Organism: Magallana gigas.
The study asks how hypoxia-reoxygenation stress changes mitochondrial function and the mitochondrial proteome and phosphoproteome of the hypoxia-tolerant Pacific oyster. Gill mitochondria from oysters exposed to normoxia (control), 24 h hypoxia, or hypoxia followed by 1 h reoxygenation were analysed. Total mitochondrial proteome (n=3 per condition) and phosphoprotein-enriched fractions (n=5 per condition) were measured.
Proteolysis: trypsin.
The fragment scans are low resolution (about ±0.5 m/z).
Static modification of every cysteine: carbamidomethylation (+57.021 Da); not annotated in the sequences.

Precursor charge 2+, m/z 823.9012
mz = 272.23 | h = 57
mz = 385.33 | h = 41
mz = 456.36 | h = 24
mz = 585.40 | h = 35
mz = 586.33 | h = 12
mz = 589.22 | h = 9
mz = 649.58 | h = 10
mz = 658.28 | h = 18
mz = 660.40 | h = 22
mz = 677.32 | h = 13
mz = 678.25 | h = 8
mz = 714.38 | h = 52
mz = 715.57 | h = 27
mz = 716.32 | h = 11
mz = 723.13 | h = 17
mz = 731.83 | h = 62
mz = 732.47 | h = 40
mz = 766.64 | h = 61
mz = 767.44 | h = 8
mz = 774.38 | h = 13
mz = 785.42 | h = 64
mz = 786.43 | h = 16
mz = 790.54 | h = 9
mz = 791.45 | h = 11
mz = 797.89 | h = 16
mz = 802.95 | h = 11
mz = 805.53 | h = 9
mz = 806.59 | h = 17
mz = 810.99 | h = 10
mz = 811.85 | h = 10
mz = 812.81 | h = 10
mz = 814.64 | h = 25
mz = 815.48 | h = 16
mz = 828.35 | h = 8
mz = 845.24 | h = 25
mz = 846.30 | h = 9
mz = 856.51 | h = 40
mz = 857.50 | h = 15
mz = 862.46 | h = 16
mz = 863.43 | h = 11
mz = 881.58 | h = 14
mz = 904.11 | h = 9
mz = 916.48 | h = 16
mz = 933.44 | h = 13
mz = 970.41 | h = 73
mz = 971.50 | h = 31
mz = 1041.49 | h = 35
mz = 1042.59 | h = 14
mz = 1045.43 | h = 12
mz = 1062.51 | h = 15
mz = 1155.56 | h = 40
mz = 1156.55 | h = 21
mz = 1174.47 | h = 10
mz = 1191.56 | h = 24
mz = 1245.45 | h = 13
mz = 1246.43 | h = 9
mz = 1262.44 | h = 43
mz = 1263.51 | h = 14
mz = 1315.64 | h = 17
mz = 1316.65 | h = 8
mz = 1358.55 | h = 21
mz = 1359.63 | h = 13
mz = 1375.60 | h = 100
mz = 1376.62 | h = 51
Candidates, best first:
- LAFCNANAAEEALPR | confident
Formula: C70H111N21O23S
Precursor error: -0.2 ppm
Explained intensity: 79%
Bonds covered: 12 of 14
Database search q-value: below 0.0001
Observed mass: 1645.788 Da
Stretches of unproven order: L1-A2, P14-R15
Marked peaks: 272.23 y2, 385.33 y3, 456.36 y4, 585.40 y5, 586.33 y5+i, 589.22 b5-NH3, 658.28 y12²⁺, 660.40 b6-NH3, 677.32 b6, 714.38 y6, 715.57 y6+i, 731.83 y13²⁺, 774.38 b7-NH3, 785.42 y7, 786.43 y7+i, 791.45 b7, 845.24 b8-NH3, 846.30 b8-NH3+i, 856.51 y8, 857.50 y8+i, 862.46 b8, 863.43 b8+i, 916.48 b9-NH3, 933.44 b9, 970.41 y9, 971.50 y9+i, 1041.49 y10, 1042.59 y10+i, 1045.43 b10-NH3, 1062.51 b10, 1155.56 y11, 1156.55 y11+i, 1174.47 b11-NH3, 1191.56 b11, 1245.45 b12-NH3, 1246.43 b12-NH3+i, 1262.44 b12, 1263.51 b12+i, 1315.64 y12, 1316.65 y12+i, 1358.55 b13-NH3, 1359.63 b13-NH3+i, 1375.60 b13, 1376.62 b13+i